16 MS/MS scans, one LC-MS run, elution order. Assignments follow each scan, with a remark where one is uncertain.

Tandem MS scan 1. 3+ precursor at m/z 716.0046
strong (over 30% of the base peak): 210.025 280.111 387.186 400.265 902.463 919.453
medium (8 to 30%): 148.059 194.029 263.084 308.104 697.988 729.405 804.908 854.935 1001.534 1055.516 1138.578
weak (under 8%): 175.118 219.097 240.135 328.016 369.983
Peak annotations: y1 = 175.118 | a2 = 280.111 | b2 = 308.104 | y3 = 400.265 | y15(2+) = 854.935 | y8 = 902.463 | y16(2+) = 919.453 | y9 = 1001.534 | y10 = 1138.578
Sequences that fit:
#1 C(cam)FEDENVIHVSNSVDPKR selected as M+1 | high

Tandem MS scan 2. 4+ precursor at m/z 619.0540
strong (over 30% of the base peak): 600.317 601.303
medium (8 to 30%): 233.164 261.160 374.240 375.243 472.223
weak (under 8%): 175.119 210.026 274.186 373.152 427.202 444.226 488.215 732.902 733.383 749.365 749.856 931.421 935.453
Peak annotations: a2 = 233.164 | b2 = 261.160 | y14(2+) = 749.365 | y8 = 931.421 | y18(2+) = 935.453
Sequences that fit:
#1 FLVNEDGSLGARNPATC(cam)GSIEHK selected as M+1 | low

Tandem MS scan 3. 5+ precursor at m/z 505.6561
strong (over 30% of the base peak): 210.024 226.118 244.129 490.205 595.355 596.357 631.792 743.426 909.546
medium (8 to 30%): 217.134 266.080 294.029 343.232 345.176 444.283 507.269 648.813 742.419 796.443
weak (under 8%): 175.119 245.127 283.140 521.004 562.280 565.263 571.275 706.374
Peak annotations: b2-18 = 226.118 | b2 = 244.129 | y3 = 343.232 | b3 = 345.176 | y4 = 444.283 | y14(3+) = 565.263 | y10-18(2+) = 571.275 | y11(2+) = 648.813 | y6 = 706.374
Sequences that fit:
#1 DKTPFKLSFYHQGMHFDTPVK selected as M+1 | high

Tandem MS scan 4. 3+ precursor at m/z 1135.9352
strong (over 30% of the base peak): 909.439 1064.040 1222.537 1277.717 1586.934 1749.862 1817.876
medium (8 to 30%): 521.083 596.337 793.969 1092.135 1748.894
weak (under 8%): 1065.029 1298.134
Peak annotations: int(PKEQL) = 596.337 | b16(2+) = 793.969 | y16(2+) = 909.439 | y19(2+) = 1064.040 | y11 = 1222.537 | b13 = 1277.717 | b16 = 1586.934 | y16 = 1817.876
Sequences that fit:
#1 IKGSVLVLHGASDPLVPKEQLPAFEDEMNAAK selected as M+2 | low

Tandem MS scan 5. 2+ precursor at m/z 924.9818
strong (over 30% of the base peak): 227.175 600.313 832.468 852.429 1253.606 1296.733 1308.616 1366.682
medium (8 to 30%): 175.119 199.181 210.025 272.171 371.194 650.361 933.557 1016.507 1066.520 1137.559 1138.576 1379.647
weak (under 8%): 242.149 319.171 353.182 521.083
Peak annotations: y1 = 175.119 | a2 = 199.181 | b2 = 227.175 | y3 = 319.171 | int(LEAG) = 371.194 | y6 = 650.361 | y8 = 852.429 | y10 = 1066.520 | y11 = 1137.559 | y13 = 1308.616 | y14 = 1379.647
Sequences that fit:
#1 LLLEAGNADVSDAFIGSR selected as M+1 | very high

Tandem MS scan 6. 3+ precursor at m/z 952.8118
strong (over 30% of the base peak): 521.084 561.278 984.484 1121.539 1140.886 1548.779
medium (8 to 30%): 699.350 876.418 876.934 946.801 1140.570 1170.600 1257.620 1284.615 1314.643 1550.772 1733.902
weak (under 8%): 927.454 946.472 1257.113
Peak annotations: y10(2+) = 561.278 | y6 = 699.350 | y8 = 927.454 | prec-17(3+) = 946.472 | prec-17(3+)+i = 946.801 | y9 = 984.484 | y10 = 1121.539 | b10 = 1170.600 | y11 = 1284.615 | b15 = 1733.902
Sequences that fit:
#1 LTVREVEDIDGLMVYHGLDGQNQPR selected as M+2 | high

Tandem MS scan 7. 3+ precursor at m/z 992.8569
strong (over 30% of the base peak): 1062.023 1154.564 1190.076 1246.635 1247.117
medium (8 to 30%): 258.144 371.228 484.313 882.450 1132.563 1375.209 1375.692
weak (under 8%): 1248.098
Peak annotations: int(LSG) = 258.144 | b4 = 371.228 | b5 = 484.313 | y16(2+) = 882.450 | y19(2+) = 1062.023 | y21(2+) = 1154.564 | y22(2+) = 1190.076 | y23(2+) = 1246.635 | y26(2+) = 1375.209
Sequences that fit:
#1 LLSGLLAGQPFDVTMTGDASLSKRPMNR selected as M+1 | high

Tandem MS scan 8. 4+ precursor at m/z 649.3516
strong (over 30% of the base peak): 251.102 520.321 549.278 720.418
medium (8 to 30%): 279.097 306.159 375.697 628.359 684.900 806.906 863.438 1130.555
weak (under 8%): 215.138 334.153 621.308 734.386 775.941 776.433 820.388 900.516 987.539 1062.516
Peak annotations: int(IT) = 215.138 | y9(2+) = 520.321 | b5 = 621.308 | y11(2+) = 628.359 | y12(2+) = 684.900 | y13(2+) = 720.418 | b6 = 734.386 | y14-17(2+) = 775.941 | b7 = 863.438
Sequences that fit:
#1 NLHQQLEYQAITDPLTGLLNRR selected as M+1 | high

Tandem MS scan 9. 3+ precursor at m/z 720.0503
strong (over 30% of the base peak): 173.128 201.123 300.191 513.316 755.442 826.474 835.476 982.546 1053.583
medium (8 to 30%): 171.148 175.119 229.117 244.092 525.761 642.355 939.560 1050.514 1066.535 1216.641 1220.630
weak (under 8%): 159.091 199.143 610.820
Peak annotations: int(VV-28) = 171.148 | a2 = 173.128 | y1 = 175.119 | int(VV) = 199.143 | b2 = 201.123 | int(VE) = 229.117 | int(GGE) = 244.092 | b3 = 300.191 | y7 = 835.476 | y8 = 982.546 | y9 = 1053.583 | y10 = 1216.641
Sequences that fit:
#1 SLVVEVGGEAYAFPLAHIER selected as M+1 | high

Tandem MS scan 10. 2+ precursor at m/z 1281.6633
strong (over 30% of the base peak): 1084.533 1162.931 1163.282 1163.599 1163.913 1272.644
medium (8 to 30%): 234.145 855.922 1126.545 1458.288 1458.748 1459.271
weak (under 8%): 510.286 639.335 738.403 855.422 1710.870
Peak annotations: y2 = 234.145 | y4 = 510.286 | y5 = 639.335 | y6 = 738.403 | b16(2+) = 855.422 | b16(2+)+i = 855.922 | b11 = 1126.545
Sequences that fit:
#1 NVPARSDLSADINENLIVELYSK selected as M+2 | moderate
#2 NVPARSDLSADIN(deam)ENLIVELYSK selected as M+1 | very low
#3 NVPARSDLSADINEN(deam)LIVELYSK selected as M+1 | very low

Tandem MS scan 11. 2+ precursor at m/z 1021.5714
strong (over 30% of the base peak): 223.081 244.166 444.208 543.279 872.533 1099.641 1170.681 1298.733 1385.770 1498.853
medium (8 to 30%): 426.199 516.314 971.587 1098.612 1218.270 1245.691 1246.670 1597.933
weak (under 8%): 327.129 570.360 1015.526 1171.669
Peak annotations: b4-18 = 327.129 | b5-18 = 426.199 | b5 = 444.208 | y5 = 516.314 | b6 = 543.279 | y9 = 872.533 | y10 = 971.587 | y12 = 1099.641 | y13 = 1170.681 | y15 = 1298.733 | y16 = 1385.770 | y17 = 1498.853 | y18 = 1597.933
Sequences that fit:
#1 AGDTVVISGAAGAVGSIVGQIAK selected as M+1 | high

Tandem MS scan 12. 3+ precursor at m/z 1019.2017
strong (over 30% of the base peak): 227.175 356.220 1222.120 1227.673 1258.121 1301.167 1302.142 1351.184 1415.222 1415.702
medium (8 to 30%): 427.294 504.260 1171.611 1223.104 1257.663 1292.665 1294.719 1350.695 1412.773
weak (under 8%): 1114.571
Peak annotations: b2 = 227.175 | b3 = 356.220 | y21(2+) = 1171.611 | y22(2+) = 1222.120 | y11 = 1227.673 | y23(2+) = 1257.663 | y24-17(2+) = 1292.665 | y24(2+) = 1301.167 | y25(2+) = 1350.695 | y13 = 1412.773 | y26(2+) = 1415.222 | b13 = 1415.702
Sequences that fit:
#1 ILEVSATDIEN(deam)TQLDGKPLTDLLMAPTR | low
#2 ILEVSATDIENTQ(deam)LDGKPLTDLLMAPTR | very low

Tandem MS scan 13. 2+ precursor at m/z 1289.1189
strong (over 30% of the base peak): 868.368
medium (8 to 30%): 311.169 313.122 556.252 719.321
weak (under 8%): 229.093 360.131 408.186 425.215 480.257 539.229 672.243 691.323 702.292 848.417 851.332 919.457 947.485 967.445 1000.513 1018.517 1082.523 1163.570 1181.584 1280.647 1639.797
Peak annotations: int(NGG) = 229.093 | int(PVN) = 311.169 | y2 = 313.122 | int(NGGM) = 360.131 | int(PVNGG) = 425.215 | int(PVNGGM) = 556.252 | y6 = 672.243 | y8-17 = 851.332 | y8 = 868.368 | b10 = 947.485 | y9 = 967.445 | b11-18 = 1000.513 | b11 = 1018.517 | b12-18 = 1163.570 | b12 = 1181.584 | b13 = 1280.647
Sequences that fit:
#1 VVSFLASDGAAYVTGATVPVNGGMYM | low
#2 VVSFLASEGAGYVTGATVPVNGGMYM | very low

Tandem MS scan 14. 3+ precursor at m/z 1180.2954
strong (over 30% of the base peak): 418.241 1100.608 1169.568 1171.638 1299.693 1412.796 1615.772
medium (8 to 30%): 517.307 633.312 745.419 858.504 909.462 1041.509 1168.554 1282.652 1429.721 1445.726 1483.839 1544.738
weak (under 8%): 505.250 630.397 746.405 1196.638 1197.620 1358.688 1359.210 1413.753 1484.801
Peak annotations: y4 = 418.241 | y5 = 517.307 | y6 = 630.397 | y7 = 745.419 | y8 = 858.504 | y10 = 1100.608 | y11 = 1171.638 | y12-17 = 1282.652 | y12 = 1299.693 | y13 = 1412.796 | b14 = 1445.726 | y14 = 1483.839
Sequences that fit:
#1 EAKLPVTSAWGFGTPQLAEAALQANQLDLVSVGR selected as M+1 | high

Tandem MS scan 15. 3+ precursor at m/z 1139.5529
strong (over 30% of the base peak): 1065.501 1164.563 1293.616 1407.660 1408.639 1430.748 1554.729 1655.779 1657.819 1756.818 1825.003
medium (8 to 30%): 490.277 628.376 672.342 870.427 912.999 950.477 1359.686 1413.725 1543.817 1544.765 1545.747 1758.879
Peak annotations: y4 = 490.277 | y8 = 950.477 | y9 = 1065.501 | y10 = 1164.563 | y11 = 1293.616 | y12 = 1407.660 | b13 = 1413.725 | b14 = 1544.765 | y13 = 1554.729 | y14 = 1655.779 | b15 = 1657.819 | y15 = 1756.818 | b16 = 1758.879
Sequences that fit:
#1 IAERLVEAQSNMAMLTTFNEVDMTEVMALR selected as M+3 | low
#2 IAERLVEAQSN(deam)MAMLTTFNEVDMTEVMALR selected as M+2 | very low
#3 IAERLVEAQ(deam)SNMAMLTTFNEVDMTEVMALR selected as M+2 | very low

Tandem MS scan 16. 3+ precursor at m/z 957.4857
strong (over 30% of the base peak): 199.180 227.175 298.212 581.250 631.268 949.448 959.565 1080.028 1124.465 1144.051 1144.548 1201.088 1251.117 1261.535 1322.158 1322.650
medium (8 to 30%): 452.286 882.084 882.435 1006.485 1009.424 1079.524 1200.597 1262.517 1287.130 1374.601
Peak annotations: a2 = 199.180 | b2 = 227.175 | b3 = 298.212 | b5-18 = 452.286 | y5 = 581.250 | y11(2+) = 631.268 | y17(2+) = 949.448 | y9 = 1009.424 | y19(2+) = 1079.524 | y19(2+)+i = 1080.028 | y10 = 1124.465 | y20(2+) = 1144.051 | y20(2+)+i = 1144.548 | y21(2+) = 1200.597 | y21(2+)+i = 1201.088 | y22(2+) = 1251.117 | y11 = 1261.535 | y24(2+) = 1322.158 | y24(2+)+i = 1322.650 | y12 = 1374.601
Sequences that fit:
#1 LLAATIEFLHTATLLHDDVVDMSGMR selected as M+1 | high

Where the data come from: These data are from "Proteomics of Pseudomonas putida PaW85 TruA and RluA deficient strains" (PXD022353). Taxon: Pseudomonas putida KT2440. Sample details: strain: PaW85 (KT2440 isogenic); material: whole cells; genotype: rluA deletion; medium: M9 glucose + casamino acids; time: mid-log phase. The protein sample was treated with trypsin for digestion. Source instrument: LTQ Orbitrap XL.